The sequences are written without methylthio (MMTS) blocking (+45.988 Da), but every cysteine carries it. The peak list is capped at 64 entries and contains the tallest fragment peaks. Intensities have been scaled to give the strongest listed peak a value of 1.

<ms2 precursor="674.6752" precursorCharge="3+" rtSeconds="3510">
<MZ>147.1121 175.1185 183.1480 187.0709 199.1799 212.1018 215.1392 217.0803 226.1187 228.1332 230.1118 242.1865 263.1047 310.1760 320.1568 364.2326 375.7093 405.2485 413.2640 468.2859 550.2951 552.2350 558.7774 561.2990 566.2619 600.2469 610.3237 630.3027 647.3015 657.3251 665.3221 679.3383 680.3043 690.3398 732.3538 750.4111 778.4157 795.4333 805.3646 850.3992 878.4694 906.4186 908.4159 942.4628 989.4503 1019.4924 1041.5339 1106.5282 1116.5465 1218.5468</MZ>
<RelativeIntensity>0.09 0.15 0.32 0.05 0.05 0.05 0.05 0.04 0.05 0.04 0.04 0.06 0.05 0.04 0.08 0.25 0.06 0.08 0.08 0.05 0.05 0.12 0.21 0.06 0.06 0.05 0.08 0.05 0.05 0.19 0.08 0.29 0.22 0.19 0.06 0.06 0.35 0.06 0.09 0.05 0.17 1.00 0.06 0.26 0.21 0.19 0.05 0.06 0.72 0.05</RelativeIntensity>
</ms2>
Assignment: ILHGEEVQPITDEEREK (prob. 99%)
Chemical formula: C86H140N24O32
Intensity explained: 50%
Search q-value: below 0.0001
Source protein: Nuclear protein STH1/NPS1 (STH1, P32597)
Location: 428-444
Organism: Saccharomyces cerevisiae
Stretches of unproven order: I1-H3, G4-E5, V7-Q8, E14-E16
Fragment ions:
147.1121,y(1)+
187.0709,internal-GE
199.1799,a(2)+
215.1392,internal-IT
217.0803,internal-TD
226.1187,internal-QP
228.1332,internal-VQ
364.2326,b(3)+
550.2951,b(5)+
558.7774,y(9)++
561.2990,y(4)+
679.3383,b(6)+
690.3398,y(5)+
805.3646,y(6)+
906.4186,y(7)+
1019.4924,y(8)+
1116.5465,y(9)+

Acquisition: Source organism: Saccharomyces cerevisiae. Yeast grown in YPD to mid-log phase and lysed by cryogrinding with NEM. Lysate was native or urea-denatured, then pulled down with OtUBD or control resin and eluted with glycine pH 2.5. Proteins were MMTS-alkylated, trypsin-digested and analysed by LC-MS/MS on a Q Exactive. Conditions of this sample: material: whole cell lysate, affinity pulldown eluate; medium: YPD; time: mid-exponential phase. The proteins had been digested by trypsin. MS/MS acquired on Q Exactive.